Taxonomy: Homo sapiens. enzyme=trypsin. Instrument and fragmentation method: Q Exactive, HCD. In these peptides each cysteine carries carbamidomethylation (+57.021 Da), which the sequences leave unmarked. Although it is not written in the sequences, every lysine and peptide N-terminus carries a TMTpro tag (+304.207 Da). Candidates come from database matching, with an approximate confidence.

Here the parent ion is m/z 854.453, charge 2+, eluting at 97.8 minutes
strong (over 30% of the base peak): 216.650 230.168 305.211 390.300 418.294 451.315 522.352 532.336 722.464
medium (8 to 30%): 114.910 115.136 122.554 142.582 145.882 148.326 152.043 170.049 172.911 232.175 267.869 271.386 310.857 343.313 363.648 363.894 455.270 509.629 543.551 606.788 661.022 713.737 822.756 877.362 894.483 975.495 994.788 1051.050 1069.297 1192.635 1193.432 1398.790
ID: INAS[+79.9663]TDSLAK
Chance of being right: 0.70
Other possibilities: INAST[+79.9663]DSLAK (confidence 0.30)
The fragments leave the site open.
Precursor neutral mass: 1706.891 Da
Fragment matches for the first candidate:
* 451.315 = y1
* 522.352 = y2
* 722.464 = y4
* 418.294 = b1
* 532.336 = b2
* 1192.635 = y9-H3PO4
* 975.495 = b7-H3PO4
* 390.300 = a1
* 305.211 = cleaved tag